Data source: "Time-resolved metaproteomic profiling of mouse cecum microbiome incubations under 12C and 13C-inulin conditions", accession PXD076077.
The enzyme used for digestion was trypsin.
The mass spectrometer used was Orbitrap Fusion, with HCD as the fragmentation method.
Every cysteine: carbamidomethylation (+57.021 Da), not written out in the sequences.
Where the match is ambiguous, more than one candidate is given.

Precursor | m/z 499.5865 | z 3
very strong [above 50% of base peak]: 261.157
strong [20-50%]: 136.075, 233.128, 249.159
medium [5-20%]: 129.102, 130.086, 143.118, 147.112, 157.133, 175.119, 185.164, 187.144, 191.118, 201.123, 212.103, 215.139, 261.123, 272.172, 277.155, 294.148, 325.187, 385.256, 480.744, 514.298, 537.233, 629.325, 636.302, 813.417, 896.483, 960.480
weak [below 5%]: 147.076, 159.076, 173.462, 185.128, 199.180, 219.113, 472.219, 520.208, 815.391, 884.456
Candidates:
- YIPYPNLVQDM[Oxidation]K, 0.99
Modified residues: oxidation on M11 | Molecular formula: C69H105N15O20S | Calculated monoisotopic mass: 1495.7381 Da | Precursor mass error: -0.3 ppm | Bonds covered: 6 of 11 | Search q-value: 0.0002 | Observed mass: 1495.738 Da | Order not shown by the fragments: Y1-I2, P3-Y4, P5-L7, Q9-D10
Assigned peaks: 129.102 [y1-H2O] | 130.086 [y1-NH3] | 136.075 [imm Y] | 147.112 [y1] | 249.159 [a2] | 277.155 [b2] | 294.148 [y2] | 325.187 [int PNL] | 472.219 [int PYPN] | 480.744 [y8++] | 520.208 [y4-NH3] | 537.233 [y4] | 636.302 [y5] | 896.483 [y8-CH4SO] | 960.480 [y8]